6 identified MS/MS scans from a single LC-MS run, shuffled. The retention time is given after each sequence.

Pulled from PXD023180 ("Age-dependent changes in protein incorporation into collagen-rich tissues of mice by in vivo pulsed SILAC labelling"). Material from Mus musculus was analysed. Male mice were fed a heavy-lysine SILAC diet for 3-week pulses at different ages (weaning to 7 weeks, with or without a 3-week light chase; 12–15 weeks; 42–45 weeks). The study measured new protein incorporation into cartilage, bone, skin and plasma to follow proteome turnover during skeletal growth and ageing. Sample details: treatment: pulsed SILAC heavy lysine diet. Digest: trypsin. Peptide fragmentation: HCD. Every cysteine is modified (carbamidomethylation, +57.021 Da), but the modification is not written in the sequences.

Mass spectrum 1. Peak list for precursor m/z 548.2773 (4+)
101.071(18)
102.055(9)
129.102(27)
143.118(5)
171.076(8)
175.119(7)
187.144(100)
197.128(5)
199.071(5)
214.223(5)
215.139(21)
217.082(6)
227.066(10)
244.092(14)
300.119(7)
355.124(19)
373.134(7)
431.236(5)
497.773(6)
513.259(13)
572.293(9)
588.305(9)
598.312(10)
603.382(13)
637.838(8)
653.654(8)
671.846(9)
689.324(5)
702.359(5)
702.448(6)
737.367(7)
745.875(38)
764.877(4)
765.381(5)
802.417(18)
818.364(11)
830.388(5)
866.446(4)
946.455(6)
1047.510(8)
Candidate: TLEDQLSEVKTKEEEQQR
Est. probability: 0.99
Peak annotations:
y1 175.119
y3 431.236
y5 689.324
y6 818.364
y7 946.455
y8 1047.510
y9++ 588.305
y10++ 637.838
y11++ 702.359
y12++ 745.875
y13++ 802.417
y14++ 866.446
b2 215.139
b10++ 572.293
y12-NH3++ 737.367
b2-H2O 197.128
a2 187.144
int(SE-H2O) 199.071
int(SE) 217.082
int(DQ) 244.092
int(EDQ-H2O) 355.124
int(EDQ) 373.134
imm Q 101.071
imm E 102.055
RT (min): 36.3

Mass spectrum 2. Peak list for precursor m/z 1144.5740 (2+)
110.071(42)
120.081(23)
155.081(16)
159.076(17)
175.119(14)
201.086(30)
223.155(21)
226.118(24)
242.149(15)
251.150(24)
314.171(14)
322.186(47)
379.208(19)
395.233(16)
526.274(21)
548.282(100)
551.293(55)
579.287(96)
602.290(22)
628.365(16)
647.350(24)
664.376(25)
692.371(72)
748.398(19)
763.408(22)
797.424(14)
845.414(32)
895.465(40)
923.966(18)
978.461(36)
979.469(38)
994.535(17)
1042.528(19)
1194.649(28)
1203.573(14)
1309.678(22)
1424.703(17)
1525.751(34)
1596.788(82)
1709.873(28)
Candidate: AELQHIATDDSLVFTVPEFR
Est. probability: 0.90
Peak annotations:
y1 175.119
y2 322.186
y4 548.282
y5 647.350
y6 748.398
y7 895.465
y8 994.535
y10 1194.649
y11 1309.678
y12 1424.703
y13 1525.751
y14 1596.788
y15 1709.873
y16++ 923.966
b2 201.086
b3 314.171
b5 579.287
b6 692.371
b7 763.408
a5 551.293
a6 664.376
int(HI-CO) 223.155
int(LQ) 242.149
int(HI) 251.150
int(LQH) 379.208
imm H 110.071
imm F 120.081
RT (min): 58.1

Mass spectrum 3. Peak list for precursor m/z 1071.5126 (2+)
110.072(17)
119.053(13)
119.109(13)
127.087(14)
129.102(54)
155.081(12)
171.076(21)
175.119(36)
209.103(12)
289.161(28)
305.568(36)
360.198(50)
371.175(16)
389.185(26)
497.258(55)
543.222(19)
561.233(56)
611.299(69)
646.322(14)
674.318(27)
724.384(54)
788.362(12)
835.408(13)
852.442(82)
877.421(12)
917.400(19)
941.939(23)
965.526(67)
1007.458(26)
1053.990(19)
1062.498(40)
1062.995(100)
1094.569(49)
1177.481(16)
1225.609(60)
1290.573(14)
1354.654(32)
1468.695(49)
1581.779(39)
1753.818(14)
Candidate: KMEGDLNEMEIQLNHANR
Est. probability: 0.90
Peak annotations:
y1 175.119
y2 289.161
y3 360.198
y4 497.258
y5 611.299
y6 724.384
y7 852.442
y8 965.526
y9 1094.569
y10 1225.609
y11 1354.654
y12 1468.695
y13 1581.779
y15 1753.818
y15++ 877.421
y16++ 941.939
y17++ 1007.458
b3 389.185
b5 561.233
b6 674.318
b7 788.362
b8 917.400
b10 1177.481
b11 1290.573
y7-NH3 835.408
b3-H2O 371.175
b5-H2O 543.222
a6 646.322
parent-H2O++ 1062.498
parent-NH3++ 1062.995
int(HA) 209.103
imm H 110.072
RT (min): 39.3

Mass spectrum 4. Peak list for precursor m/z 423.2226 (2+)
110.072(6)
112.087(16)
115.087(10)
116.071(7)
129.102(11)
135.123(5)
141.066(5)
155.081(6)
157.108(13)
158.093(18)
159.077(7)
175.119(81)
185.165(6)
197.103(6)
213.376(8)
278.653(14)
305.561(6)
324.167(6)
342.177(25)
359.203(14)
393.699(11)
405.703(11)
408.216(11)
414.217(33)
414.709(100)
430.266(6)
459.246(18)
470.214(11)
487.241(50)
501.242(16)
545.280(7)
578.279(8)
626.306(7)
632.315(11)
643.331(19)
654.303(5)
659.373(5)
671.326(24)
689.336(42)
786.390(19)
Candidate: RGSWPSR
Est. probability: 0.99
Peak annotations:
y1 175.119
y3 359.203
y4 545.280
y5 632.315
y6 689.336
b4 487.241
b6 671.326
y1-H2O 157.108
y1-NH3 158.093
y3-NH3 342.177
b2-NH3 197.103
b4-NH3 470.214
b6-NH3 654.303
a4 459.246
a6 643.331
parent-H2O++ 414.217
parent-NH3++ 414.709
imm R-NH3 112.087
RT (min): 22.6

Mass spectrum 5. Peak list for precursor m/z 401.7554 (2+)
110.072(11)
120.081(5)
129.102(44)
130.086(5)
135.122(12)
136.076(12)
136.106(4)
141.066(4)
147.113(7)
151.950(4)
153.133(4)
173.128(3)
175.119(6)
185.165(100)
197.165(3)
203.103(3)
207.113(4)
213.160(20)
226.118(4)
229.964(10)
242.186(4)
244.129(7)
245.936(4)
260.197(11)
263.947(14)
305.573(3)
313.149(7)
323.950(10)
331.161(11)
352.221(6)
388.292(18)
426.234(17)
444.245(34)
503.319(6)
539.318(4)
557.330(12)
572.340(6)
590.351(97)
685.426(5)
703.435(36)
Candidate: VLSDKLK
Est. probability: 0.99
Peak annotations:
y1 147.113
y2 260.197
y3 388.292
y4 503.319
y5 590.351
y6 703.435
y6++ 352.221
b2 213.160
y1-H2O 129.102
y1-NH3 130.086
y2-H2O 242.186
y5-H2O 572.340
y6-H2O 685.426
a2 185.165
int(DK) 244.129
int(SDK-H2O) 313.149
int(SDK) 331.161
int(LSDK) 444.245
RT (min): 24.8

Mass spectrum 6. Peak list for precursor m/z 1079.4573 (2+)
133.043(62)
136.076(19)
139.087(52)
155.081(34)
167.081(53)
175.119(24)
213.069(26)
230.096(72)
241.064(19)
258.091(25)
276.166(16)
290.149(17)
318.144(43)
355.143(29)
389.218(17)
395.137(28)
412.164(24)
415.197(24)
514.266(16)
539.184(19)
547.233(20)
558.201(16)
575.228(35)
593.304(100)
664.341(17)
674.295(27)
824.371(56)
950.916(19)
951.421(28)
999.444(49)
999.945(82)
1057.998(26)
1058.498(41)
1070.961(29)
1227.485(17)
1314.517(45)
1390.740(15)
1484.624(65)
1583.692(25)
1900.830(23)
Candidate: CPPGYVGLSCQDCAPGYTR
Est. probability: 0.99
Peak annotations:
y1 175.119
y2 276.166
y5 593.304
y6 664.341
y7 824.371
y10 1227.485
y11 1314.517
y13 1484.624
y14 1583.692
y17 1900.830
y17++ 950.916
y18++ 999.444
b2 258.091
b3 355.143
b4 412.164
b5 575.228
b6 674.295
a1 133.043
a2 230.096
a5 547.233
int(PG) 155.081
int(PGY) 318.144
int(PPGY) 415.197
int(PPGYV) 514.266
imm Y 136.076
y17++ 13C 951.421
y18++ 13C 999.945
RT (min): 41.6